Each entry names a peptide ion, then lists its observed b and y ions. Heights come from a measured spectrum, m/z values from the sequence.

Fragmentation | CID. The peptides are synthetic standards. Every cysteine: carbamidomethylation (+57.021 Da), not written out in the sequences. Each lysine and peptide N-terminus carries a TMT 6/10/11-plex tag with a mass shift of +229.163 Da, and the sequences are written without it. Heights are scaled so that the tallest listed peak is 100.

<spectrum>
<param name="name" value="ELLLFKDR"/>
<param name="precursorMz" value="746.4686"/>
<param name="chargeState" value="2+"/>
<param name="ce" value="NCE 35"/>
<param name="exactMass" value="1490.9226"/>
<MZ>290.146 359.213 454.282 472.297 510.824 567.366 585.381 601.899 647.404 659.413 698.465 794.472 845.533 907.556 1020.640 1133.724 1202.791 1317.818</MZ>
<rel_int>1 26 1 23 2 35 25 6 6 91 21 19 6 24 20 21 5 100</rel_int>
<assignment>"y2" "b1" "y5++" "b2" "y6++" "y7++" "b3" "b6++" "y3" "b7++" "b4" "y4" "b5" "y5" "y6" "y7" "b6" "b7"</assignment>
</spectrum>

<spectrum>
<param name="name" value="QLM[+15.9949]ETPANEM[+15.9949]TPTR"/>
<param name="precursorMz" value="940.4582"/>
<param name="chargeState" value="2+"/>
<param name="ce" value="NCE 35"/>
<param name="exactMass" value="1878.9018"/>
<MZ>471.313 747.391 848.439 1032.478 1133.526 1259.614</MZ>
<rel_int>33 33 67 100 67 33</rel_int>
<assignment>"b2" "b4" "b5" "y9" "y10" "b9"</assignment>
</spectrum>

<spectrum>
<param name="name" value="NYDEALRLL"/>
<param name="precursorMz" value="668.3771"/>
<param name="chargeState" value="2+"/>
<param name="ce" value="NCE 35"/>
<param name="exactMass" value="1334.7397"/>
<MZ>245.186 344.213 401.287 507.276 514.371 546.288 585.408 602.830 622.303 714.451 751.346 822.383 829.478 935.467 992.541</MZ>
<rel_int>1 3 1 3 1 23 13 17 100 32 12 10 3 6 5</rel_int>
<assignment>"y2" "b1" "y3" "b2" "y4" "b7++" "y5" "b8++" "b3" "y6" "b4" "b5" "y7" "b6" "y8"</assignment>
</spectrum>

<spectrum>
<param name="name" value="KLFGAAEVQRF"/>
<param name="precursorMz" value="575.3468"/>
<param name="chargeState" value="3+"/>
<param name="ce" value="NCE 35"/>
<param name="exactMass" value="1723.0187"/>
<MZ>294.218 322.187 350.760 410.719 424.294 439.230 450.246 452.805 488.323 512.764 523.842 549.314 569.306 587.428 588.363 637.897 678.357 700.512 701.927 749.394 779.977 820.431 847.581 877.453 975.639 1024.521 1046.676 1137.605 1175.719</MZ>
<rel_int>17 3 22 24 29 2 4 21 37 2 38 29 11 8 100 31 7 3 21 14 3 7 2 24 3 10 1 7 1</rel_int>
<assignment>"b1++" "y2" "b2++" "y7++" "b3++" "y8++" "y3" "b4++" "b5++" "y9++" "b6++" "y4" "y10++" "b1" "b7++" "b8++" "y5" "b2" "b9++" "y6" "b10++" "y7" "b3" "y8" "b5" "y9" "b6" "y10" "b7"</assignment>
</spectrum>

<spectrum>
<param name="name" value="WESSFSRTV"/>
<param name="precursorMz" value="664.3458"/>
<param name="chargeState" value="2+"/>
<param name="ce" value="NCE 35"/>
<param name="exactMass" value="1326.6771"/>
<MZ>219.134 375.235 392.203 416.250 456.725 462.267 545.292 555.282 605.806 609.336 632.324 696.367 719.356 783.400 866.425 912.442 953.457</MZ>
<rel_int>4 4 2 21 6 6 46 88 100 10 73 8 19 56 27 33 17</rel_int>
<assignment>"y2" "y3" "y7++" "b1" "y8++" "y4" "b2" "b7++" "b8++" "y5" "b3" "y6" "b4" "y7" "b5" "y8" "b6"</assignment>
</spectrum>

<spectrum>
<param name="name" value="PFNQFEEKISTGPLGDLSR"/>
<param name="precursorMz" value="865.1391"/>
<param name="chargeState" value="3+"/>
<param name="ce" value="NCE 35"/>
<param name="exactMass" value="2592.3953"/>
<MZ>375.235 474.291 490.262 547.283 588.334 716.393 736.935 739.906 757.420 796.448 801.457 814.442 839.964 890.488 915.489 918.998 939.512 967.525 992.504 1002.521 1003.541 1024.067 1052.578 1060.563 1110.091 1115.605 1121.547 1134.097 1166.633 1210.149 1591.888 1601.906</MZ>
<rel_int>30 3 4 3 5 7 27 23 9 37 22 18 16 13 10 13 3 5 15 19 17 5 4 10 100 6 9 3 3 26 1 1</rel_int>
<assignment>"y3" "b2" "y4" "y5" "b3" "b4" "y12++" "b8++" "y7" "b9++" "y13++" "y8" "b10++" "b11++" "y9" "b12++" "y15++" "b13++" "b6" "y10" "y16++" "b14++" "b15++" "y17++" "b16++" "y11" "b7" "y18++" "b17++" "b18++" "b9" "y13"</assignment>
</spectrum>

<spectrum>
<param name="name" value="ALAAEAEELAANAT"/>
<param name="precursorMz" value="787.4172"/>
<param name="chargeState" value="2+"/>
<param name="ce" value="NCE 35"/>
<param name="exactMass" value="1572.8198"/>
<MZ>301.207 305.146 376.183 414.291 447.220 485.328 556.366 560.304 685.408 689.346 756.445 818.389 885.488 889.426 1014.531 1018.469 1089.506 1127.615 1160.543 1198.652 1269.689 1273.627</MZ>
<rel_int>21 5 5 38 7 79 14 7 19 14 100 7 14 5 14 3 3 12 3 14 9 3</rel_int>
<assignment>"b1" "y3" "y4" "b2" "y5" "b3" "b4" "y6" "b5" "y7" "b6" "y8" "b7" "y9" "b8" "y10" "y11" "b9" "y12" "b10" "b11" "y13"</assignment>
</spectrum>

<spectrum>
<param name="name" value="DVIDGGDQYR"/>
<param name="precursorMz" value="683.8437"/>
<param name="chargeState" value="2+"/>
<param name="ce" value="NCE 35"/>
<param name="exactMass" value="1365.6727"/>
<MZ>338.182 345.197 444.266 466.241 557.350 581.268 638.289 672.377 695.311 729.398 786.419 810.338 901.446 923.422 1022.490 1029.505 1192.568</MZ>
<rel_int>2 21 15 61 17 1 2 100 89 3 4 11 64 12 15 12 6</rel_int>
<assignment>"y2" "b1" "b2" "y3" "b3" "y4" "y5" "b4" "y6" "b5" "b6" "y7" "b7" "y8" "y9" "b8" "b9"</assignment>
</spectrum>

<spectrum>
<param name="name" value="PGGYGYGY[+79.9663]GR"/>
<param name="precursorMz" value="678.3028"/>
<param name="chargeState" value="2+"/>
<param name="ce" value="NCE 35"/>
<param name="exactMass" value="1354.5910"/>
<MZ>232.140 327.223 376.642 384.244 441.266 458.173 475.170 486.684 515.195 532.192 604.329 661.351 695.255 752.276 824.414 881.435 915.340 972.361 1029.383 1124.465 1181.487</MZ>
<rel_int>7 2 7 43 56 6 11 1 21 44 85 86 41 100 99 75 52 55 52 57 98</rel_int>
<assignment>"y2" "b1" "y6++" "b2" "b3" "y7++" "y3" "y8++" "y9++" "y4" "b4" "b5" "y5" "y6" "b6" "b7" "y7" "y8" "y9" "b8" "b9"</assignment>
</spectrum>

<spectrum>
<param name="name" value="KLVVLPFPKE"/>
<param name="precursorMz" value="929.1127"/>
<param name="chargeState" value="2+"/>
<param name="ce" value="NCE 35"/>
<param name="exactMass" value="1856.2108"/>
<MZ>505.318 506.370 554.897 587.428 602.371 628.431 700.512 749.440 799.581 846.492 855.586 898.649 959.576 1011.733 1058.645 1108.786 1157.713 1255.854 1270.797</MZ>
<rel_int>2 3 1 34 79 4 30 8 49 100 64 67 32 85 23 4 15 41 18</rel_int>
<assignment>"y2" "b5++" "b6++" "b1" "y3" "b7++" "b2" "y4" "b3" "y5" "b9++" "b4" "y6" "b5" "y7" "b6" "y8" "b7" "y9"</assignment>
</spectrum>

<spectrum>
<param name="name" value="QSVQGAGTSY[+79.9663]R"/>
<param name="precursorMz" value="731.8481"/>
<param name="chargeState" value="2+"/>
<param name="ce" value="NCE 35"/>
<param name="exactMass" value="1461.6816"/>
<MZ>358.229 367.647 396.158 418.149 445.261 505.181 509.721 544.329 553.237 606.228 663.250 672.388 791.308 800.446 857.468 919.367 958.516 1018.435 1045.548 1105.467 1288.577</MZ>
<rel_int>56 1 1 10 47 20 1 60 2 13 41 100 76 68 26 3 28 30 14 70 22</rel_int>
<assignment>"b1" "y6++" "y7++" "y2" "b2" "y3" "y9++" "b3" "y10++" "y4" "y5" "b4" "y7" "b6" "b7" "y8" "b8" "y9" "b9" "y10" "b10"</assignment>
</spectrum>

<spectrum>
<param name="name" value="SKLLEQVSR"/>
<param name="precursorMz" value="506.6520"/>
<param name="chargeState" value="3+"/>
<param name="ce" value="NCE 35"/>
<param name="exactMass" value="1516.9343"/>
<MZ>175.119 245.143 262.151 317.202 337.734 361.219 394.276 450.818 489.278 515.339 579.368 601.377 618.321 628.903 672.419 674.460 731.405 844.489 1029.671</MZ>
<rel_int>12 5 3 3 12 3 29 37 25 52 100 11 11 47 51 1 8 5 1</rel_int>
<assignment>"y1" "y4++" "y2" "b1" "b2++" "y3" "b3++" "b4++" "y4" "b5++" "b6++" "y8++" "y5" "b7++" "b8++" "b2" "y6" "y7" "b5"</assignment>
</spectrum>